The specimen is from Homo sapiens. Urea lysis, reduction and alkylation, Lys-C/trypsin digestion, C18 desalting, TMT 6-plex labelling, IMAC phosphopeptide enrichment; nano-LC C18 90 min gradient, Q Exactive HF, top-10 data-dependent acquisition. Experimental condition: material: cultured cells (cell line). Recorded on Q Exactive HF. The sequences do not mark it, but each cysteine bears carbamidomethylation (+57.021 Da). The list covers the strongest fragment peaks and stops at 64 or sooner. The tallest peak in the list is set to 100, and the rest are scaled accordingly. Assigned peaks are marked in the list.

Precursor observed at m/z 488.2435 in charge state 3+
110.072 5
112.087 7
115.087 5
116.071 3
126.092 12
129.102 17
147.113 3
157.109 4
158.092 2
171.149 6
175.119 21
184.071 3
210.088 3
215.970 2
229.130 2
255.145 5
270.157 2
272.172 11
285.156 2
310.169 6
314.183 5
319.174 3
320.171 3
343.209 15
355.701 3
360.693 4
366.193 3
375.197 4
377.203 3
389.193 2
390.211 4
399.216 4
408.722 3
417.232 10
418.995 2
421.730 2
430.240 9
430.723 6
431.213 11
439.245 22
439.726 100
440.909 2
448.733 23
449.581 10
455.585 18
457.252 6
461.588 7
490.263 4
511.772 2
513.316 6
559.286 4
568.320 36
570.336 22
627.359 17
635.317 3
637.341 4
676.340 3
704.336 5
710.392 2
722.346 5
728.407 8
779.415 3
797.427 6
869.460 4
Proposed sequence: unassigned
Precursor neutral mass: 1461.709 Da